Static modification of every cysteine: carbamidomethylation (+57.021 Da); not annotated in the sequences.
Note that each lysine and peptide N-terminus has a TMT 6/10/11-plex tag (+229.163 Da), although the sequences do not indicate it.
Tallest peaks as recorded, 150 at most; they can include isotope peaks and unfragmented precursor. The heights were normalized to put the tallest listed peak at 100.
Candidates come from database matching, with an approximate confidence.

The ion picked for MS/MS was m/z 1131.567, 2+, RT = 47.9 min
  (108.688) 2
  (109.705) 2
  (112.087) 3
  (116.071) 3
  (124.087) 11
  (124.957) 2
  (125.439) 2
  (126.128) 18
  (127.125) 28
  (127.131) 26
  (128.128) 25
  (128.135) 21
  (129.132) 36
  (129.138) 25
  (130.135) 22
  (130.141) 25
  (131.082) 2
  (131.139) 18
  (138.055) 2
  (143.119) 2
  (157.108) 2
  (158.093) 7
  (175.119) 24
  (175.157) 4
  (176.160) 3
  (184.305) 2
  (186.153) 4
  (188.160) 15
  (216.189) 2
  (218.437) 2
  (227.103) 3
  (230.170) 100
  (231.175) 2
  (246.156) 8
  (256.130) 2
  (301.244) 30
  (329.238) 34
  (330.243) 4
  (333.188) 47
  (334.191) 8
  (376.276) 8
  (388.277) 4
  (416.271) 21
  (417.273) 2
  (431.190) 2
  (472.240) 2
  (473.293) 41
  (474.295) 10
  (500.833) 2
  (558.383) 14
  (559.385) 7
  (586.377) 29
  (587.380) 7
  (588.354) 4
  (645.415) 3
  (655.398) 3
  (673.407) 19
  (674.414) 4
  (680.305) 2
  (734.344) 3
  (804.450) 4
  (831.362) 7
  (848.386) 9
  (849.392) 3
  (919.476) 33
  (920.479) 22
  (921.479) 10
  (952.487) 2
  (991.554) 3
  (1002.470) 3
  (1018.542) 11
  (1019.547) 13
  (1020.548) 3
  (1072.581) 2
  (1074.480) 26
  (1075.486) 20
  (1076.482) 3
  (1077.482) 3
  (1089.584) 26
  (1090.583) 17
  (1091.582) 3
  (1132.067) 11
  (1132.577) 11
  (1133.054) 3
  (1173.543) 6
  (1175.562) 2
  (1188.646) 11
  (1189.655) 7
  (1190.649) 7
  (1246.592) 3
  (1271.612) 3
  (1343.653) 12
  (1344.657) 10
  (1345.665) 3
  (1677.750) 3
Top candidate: VSGISMDVAVPENTGQDSAR
Chance of being right: 99%
Alternative assignments: nothing close
Calculated mass: 2261.1161 Da
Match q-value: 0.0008
Precursor neutral mass: 2261.119 Da
Explained peaks:
175.119: y1
246.156: y2
333.188: y3
734.344: y7
848.386: y8
1074.480: y10
1173.543: y11
1343.653: y13
329.238: b1
416.271: b2
473.293: b3
586.377: b4
673.407: b5
804.450: b6
919.476: b7
1018.542: b8
1089.584: b9
1188.646: b10
157.108: y1-18
158.093: y1-17
431.190: y4-17
831.362: y8-17
655.398: b5-18
301.244: a1
388.277: a2
558.383: a4
645.415: a5
227.103: internal-PE
112.087: imm. R-17
230.170: whole tag
126.128: reporter ion
127.125: reporter ion
127.131: reporter ion
128.128: reporter ion
128.135: reporter ion
129.132: reporter ion
129.138: reporter ion
130.135: reporter ion
130.141: reporter ion
131.139: reporter ion
231.175: whole tag iso1
330.243: b1 iso1
334.191: y3 iso1
417.273: b2 iso1
474.295: b3 iso1
559.385: a4 iso1
587.380: b4 iso1
674.414: b5 iso1
849.392: y8 iso1
920.479: b7 iso1
921.479: b7 iso2
1019.547: b8 iso1
1020.548: b8 iso2
1075.486: y10 iso1
1076.482: y10 iso2
1077.482: y10 iso3
1090.583: b9 iso1
1091.582: b9 iso2
1189.655: b10 iso1
1190.649: b10 iso2
1344.657: y13 iso1
1345.665: y13 iso2

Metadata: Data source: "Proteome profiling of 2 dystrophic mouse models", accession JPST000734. Biological source: Mus musculus. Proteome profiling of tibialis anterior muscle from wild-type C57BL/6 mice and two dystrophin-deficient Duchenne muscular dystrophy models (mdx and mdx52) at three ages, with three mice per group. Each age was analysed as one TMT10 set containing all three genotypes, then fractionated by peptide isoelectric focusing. Sample conditions: strain: C57BL/6 background; material: tibialis anterior muscle; health: mixed: healthy and Duchenne muscular dystrophy models; multiplexed genotypes: wild type, mdx, mdx52 (3 mice each); fraction: IEF fraction 14. Protein digestion was performed with trypsin. Data were collected with HCD fragmentation on Q Exactive.